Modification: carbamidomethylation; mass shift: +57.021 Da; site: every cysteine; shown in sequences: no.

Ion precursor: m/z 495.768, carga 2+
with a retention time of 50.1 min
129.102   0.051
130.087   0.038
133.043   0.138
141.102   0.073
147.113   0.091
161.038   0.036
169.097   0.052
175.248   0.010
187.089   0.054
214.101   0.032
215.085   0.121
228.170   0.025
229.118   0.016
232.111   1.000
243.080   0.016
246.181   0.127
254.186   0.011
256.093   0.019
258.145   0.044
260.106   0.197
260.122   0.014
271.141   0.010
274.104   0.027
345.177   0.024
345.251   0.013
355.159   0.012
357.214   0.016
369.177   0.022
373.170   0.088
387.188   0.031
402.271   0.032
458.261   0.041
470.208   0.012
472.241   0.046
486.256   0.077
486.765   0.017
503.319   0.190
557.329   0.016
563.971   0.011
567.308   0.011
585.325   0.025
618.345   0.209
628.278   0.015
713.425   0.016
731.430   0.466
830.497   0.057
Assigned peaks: [(147.113, "y1 +K"), (246.181, "y2 +V"), (345.251, "y3 +V"), (402.271, "y4 +G"), (503.319, "y5 +T"), (618.345, "y6 +D"), (731.430, "y7 +I"), (830.497, "y8 +V"), (260.106, "b2 +CV"), (129.102, "y1-H2O"), (130.087, "y1-NH3"), (228.170, "y2-H2O"), (713.425, "y7-H2O"), (357.214, "y7-H2O++"), (470.208, "b4-H2O"), (628.278, "b6-H2O"), (133.043, "a1"), (232.111, "a2"), (486.765, "precursor-H2O++"), (229.118, "int ID"), (256.093, "int DTG-H2O"), (258.145, "int TGV"), (274.104, "int DTG"), (373.170, "int DTGV"), (387.188, "int IDTG")]
Sequence: CVIDTGVVK, probability 99%
Modified residues: only the fixed ones; Elemental formula: C42H75N11O14S; Cleavages seen: 8 of 8

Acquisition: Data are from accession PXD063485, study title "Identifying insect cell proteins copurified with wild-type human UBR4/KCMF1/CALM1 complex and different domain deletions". Biological source: Trichoplusia ni. Experimental condition: strain: High Five cells; material: purified recombinant human UBR4/KCMF1/CALM1 complex with copurified insect proteins; extract: HisTrap affinity and size-exclusion purification. Enzyme: trypsin. Instrument: Orbitrap Exploris 480 (fragmentation by HCD).